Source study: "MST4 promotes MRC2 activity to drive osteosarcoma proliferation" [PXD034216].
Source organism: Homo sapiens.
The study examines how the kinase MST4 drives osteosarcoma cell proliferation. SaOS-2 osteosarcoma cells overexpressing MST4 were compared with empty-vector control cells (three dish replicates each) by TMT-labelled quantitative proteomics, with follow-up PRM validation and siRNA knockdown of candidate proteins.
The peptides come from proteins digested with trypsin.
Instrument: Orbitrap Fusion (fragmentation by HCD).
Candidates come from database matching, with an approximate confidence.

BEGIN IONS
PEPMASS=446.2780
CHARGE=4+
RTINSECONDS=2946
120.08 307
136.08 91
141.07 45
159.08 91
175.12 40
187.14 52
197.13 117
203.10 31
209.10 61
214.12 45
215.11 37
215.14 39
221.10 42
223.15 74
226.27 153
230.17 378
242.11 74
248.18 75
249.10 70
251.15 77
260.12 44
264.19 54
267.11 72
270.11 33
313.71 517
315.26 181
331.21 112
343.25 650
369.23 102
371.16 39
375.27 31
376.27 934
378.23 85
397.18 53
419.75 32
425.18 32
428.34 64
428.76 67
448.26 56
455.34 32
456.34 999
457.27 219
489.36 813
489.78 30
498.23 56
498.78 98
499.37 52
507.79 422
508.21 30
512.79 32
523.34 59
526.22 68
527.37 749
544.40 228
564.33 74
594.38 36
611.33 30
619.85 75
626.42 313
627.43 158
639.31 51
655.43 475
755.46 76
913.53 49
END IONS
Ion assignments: y1 at 376.27; y2 at 489.36; y3 at 626.42; y3(2+) at 313.71; y4 at 755.46; y4(2+) at 378.23; y5(2+) at 428.76; y6 at 913.53; y6(2+) at 457.27; y7(2+) at 507.79; y8(2+) at 564.33; b1 at 343.25; b2 at 456.34; b3 at 527.37; b4 at 655.43; y4-H2O(2+) at 369.23; y5-H2O(2+) at 419.75; y6-H2O(2+) at 448.26; y7-H2O(2+) at 498.78; y9-NH3(2+) at 619.85; a1 at 315.26; a2 at 428.34; a3 at 499.37; int TG-H2O at 141.07; int TG at 159.08; int IT-CO at 187.14; int IT-H2O at 197.13; int IT at 215.14; int HL-CO at 223.15; int TGT-H2O at 242.11; int EH-H2O at 249.10; int HL at 251.15; int TGT at 260.12; int EH at 267.11; int GTEH at 425.18; intact tag at 230.17
Peptide candidates:
1. [TMT6plex]-ILAQITGTEHLK[TMT6plex] (99%)
Modified residues: a TMT 6/10/11-plex tag on the N-terminus and a TMT 6/10/11-plex tag on K12
Chemical formula: C75[13C]8H142N18[15N]2O22
Monoisotopic mass: 1781.0817 Da
Intensity explained: 80%
Bond coverage: 11 of 11
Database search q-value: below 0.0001
Source protein: PDZ and LIM domain protein 5 (PDLIM5, Q96HC4)
Location: 285-296
Measured neutral mass: 1781.083 Da
Order not fixed by the main ion series: none